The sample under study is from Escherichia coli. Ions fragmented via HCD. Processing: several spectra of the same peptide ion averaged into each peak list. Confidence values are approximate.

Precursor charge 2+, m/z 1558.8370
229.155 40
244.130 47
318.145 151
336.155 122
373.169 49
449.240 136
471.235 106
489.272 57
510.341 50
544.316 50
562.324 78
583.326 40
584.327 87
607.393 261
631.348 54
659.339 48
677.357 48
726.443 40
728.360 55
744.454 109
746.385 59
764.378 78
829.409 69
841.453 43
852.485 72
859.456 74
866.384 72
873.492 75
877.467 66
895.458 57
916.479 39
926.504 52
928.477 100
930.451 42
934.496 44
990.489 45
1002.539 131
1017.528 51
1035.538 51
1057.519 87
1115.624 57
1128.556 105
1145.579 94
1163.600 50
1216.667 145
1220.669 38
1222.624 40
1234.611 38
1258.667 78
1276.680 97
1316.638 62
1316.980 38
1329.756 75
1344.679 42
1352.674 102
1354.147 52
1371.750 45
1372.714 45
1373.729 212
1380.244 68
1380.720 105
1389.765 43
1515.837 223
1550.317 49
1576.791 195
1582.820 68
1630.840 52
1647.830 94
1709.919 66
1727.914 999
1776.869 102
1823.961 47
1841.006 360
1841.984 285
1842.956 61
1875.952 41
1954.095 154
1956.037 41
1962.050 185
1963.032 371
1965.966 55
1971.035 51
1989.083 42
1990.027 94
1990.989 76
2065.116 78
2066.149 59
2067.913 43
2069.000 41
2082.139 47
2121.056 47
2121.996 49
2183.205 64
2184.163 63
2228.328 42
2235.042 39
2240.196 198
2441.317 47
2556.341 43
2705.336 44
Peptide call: STFLLDSLGTQILPDWLTIEEHPHLLK - 99%
Mods: none | Elemental formula: C145H226N34O42 | Theoretical neutral mass: 3115.6594 Da | Bonds covered: 21 of 26 | Residues whose order the peaks leave open: S1-F3, P14-D15, L25-K27
Peak annotations: y4 (510.341), y5 (607.393), y6 (744.454), y7 (873.492), y8 (1002.539), y9 (1115.624), y10 (1216.667), y11 (1329.756), y12 (1515.837), y14 (1727.914), y15 (1841.006), y16 (1954.095), y17 (2082.139), y18 (2183.205), y19 (2240.196), y21^2 (1220.669), b3 (336.155), b4 (449.240), b5 (562.324), b6 (677.357), b7 (764.378), b8 (877.467), b9 (934.496), b10 (1035.538), b11 (1163.600), b12 (1276.680), b13 (1389.765), b24^2 (1372.714), y14-H2O (1709.919), y15-NH3 (1823.961), y17-NH3 (2065.116), b3-H2O (318.145), b5-H2O (544.316), b6-H2O (659.339), b8-H2O (859.456), b9-H2O (916.479), b10-H2O (1017.528), b11-H2O (1145.579), b12-H2O (1258.667), b13-H2O (1371.750), parent-NH3^2 (1550.317), int(DSLG) (373.169), int(FLLD) (489.272), y15 iso1 (1841.984), y17-NH3 iso1 (2066.149)